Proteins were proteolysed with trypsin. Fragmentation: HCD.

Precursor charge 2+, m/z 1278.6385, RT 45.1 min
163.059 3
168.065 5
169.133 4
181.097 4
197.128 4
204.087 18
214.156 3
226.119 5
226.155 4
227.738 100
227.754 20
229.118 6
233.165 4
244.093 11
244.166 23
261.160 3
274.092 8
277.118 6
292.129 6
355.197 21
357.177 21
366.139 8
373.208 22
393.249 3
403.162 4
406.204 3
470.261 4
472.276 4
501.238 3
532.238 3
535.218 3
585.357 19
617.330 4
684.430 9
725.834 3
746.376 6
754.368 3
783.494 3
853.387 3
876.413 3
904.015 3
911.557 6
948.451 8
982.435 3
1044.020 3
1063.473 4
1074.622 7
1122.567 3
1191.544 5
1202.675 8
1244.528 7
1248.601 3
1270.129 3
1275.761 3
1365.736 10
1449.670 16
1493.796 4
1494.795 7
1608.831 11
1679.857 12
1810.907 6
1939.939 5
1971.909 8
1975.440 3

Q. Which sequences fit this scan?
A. LDQLFEMADQYQYQVVLVEPK, confident

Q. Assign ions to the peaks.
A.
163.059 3 ?
168.065 5 ?
169.133 4 ?
181.097 4 ?
197.128 4 ?
204.087 18 ?
214.156 3 ?
226.119 5 ?
226.155 4 y2-H2O
227.738 100 ?
227.754 20 ?
229.118 6 b2
233.165 4 internal-LF-CO
244.093 11 internal-DQ
244.166 23 y2
261.160 3 internal-LF
274.092 8 ?
277.118 6 internal-FE
292.129 6 internal-QY
355.197 21 y3-H2O
357.177 21 b3
366.139 8 ?
373.208 22 y3
393.249 3 ?
403.162 4 ?
406.204 3 ?
470.261 4 b4
472.276 4 y4
501.238 3 ?
532.238 3 ?
535.218 3 internal-DQYQ
585.357 19 y5
617.330 4 b5
684.430 9 y6
725.834 3 ?
746.376 6 b6
754.368 3 ?
783.494 3 y7
853.387 3 ?
876.413 3 ?
904.015 3 ?
911.557 6 y8
948.451 8 b8
982.435 3 ?
1044.020 3 y17^2+
1063.473 4 b9
1074.622 7 y9
1122.567 3 ?
1191.544 5 b10
1202.675 8 y10
1244.528 7 ?
1248.601 3 ?
1270.129 3 p-NH3^2+
1275.761 3 ?
1365.736 10 y11
1449.670 16 ?
1493.796 4 y12
1494.795 7 y12 M+1
1608.831 11 y13
1679.857 12 y14
1810.907 6 y15
1939.939 5 y16
1971.909 8 b16
1975.440 3 ?

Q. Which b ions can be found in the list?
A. b2, b3, b4, b5, b6, b8, b9, b10 and b16.

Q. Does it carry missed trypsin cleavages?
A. No, none.

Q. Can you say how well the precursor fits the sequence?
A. The calculated m/z is 1278.6382, so the error is +0.3 ppm.

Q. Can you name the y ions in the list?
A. y2, y3, y4, y5, y6, y7, y8, y9, y10, y11, y12, y13, y14, y15, y16 and y17.